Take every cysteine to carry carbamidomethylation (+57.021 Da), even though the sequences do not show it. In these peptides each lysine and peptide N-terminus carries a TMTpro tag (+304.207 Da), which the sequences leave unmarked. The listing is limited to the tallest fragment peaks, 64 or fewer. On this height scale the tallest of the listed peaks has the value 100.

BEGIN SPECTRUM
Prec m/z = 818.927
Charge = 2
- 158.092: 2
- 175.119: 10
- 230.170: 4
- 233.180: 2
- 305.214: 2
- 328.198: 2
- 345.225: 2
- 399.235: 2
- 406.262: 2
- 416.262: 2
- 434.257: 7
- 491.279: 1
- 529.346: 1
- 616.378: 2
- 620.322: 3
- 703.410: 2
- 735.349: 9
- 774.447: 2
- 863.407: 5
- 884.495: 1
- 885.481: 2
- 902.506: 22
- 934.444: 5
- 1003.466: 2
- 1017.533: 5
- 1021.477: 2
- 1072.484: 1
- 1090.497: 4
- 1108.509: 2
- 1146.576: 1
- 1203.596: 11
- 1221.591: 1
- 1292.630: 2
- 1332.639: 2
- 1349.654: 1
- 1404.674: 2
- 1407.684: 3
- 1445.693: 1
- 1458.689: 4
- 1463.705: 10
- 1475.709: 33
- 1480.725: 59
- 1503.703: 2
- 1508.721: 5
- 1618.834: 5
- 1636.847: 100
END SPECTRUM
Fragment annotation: y1 +R (175.119); y3 +GI (345.225); y4 +A (416.262); y5 +I (529.346); y6 +S (616.378); y7 +S (703.410); y8 +A (774.447); y9 +Q (902.506); y10 +D (1017.533); y11 +E (1146.576); y12 +G (1203.596); b1 +E (434.257); b2 +G (491.279); b3 +E (620.322); b4 +D (735.349); b5 +Q (863.407); b6 +A (934.444); b7 +S (1021.477); b8 +S (1108.509); b9 +I (1221.591); b10 +A (1292.630); b11 +G (1349.654); y1-NH3 (158.092); y3-NH3 (328.198); y4-NH3 (399.235); y9-H2O (884.495); y9-NH3 (885.481); b7-H2O (1003.466); b8-H2O (1090.497); a1 (406.262); precursor (1636.847); whole tag (305.214)
Ranking:
  EGEDQASSIAGIR (99%)
Cleavages seen: 12 of 12
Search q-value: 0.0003
Species: Python bivittatus
Precursor neutral mass: 1635.839 Da

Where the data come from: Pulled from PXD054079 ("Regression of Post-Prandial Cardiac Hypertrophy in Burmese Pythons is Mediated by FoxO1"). Derived from Python bivittatus. The digest was prepared with trypsin. Recorded on Q Exactive HF-X. Processing: isotope clusters collapsed and converted to charge 1; other peaks left as measured.